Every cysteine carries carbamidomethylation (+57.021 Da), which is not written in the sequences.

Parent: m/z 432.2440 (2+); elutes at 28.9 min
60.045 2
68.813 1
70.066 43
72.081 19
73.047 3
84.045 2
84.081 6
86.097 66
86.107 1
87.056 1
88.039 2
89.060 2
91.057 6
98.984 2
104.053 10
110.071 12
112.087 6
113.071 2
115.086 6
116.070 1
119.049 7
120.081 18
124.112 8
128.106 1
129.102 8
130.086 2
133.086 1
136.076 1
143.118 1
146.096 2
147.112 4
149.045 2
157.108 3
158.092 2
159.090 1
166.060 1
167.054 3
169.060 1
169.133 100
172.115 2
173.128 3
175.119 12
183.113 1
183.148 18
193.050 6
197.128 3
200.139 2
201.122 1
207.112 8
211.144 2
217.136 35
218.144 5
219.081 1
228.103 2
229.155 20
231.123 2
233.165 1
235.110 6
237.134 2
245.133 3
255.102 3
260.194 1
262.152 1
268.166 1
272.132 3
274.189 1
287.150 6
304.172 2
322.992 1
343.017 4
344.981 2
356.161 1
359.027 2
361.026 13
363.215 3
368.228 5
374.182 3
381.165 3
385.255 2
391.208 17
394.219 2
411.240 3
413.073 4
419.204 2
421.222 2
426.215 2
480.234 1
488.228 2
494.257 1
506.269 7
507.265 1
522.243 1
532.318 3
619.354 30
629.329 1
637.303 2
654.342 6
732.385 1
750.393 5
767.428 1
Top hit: LMSFRPI (prob. 0.85); alternatively something else (prob. 0.15)
Elemental formula: C40H66N10O9S
Precursor error: -0.1 ppm
Intensity explained: 42%
Bonds covered: 6 of 6
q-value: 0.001
Residues the ladder does not order: none
Annotation:
m/z 229.155: y2
m/z 385.255: y3
m/z 532.318: y4
m/z 619.354: y5
m/z 750.393: y6
m/z 245.133: b2
m/z 732.385: b6
m/z 211.144: y2-H2O
m/z 368.228: y3-NH3
m/z 217.136: a2
m/z 304.172: a3
m/z 391.208: internal SFR
m/z 60.045: imm. S
m/z 70.066: imm. P
m/z 86.097: imm. L/I
m/z 104.053: imm. M
m/z 112.087: imm. R-NH3
m/z 120.081: imm. F

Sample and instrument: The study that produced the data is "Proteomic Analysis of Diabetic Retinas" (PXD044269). Sampled organism(s): Mus musculus. The digesting enzyme was trypsin. Measured on LTQ Orbitrap Velos (HCD).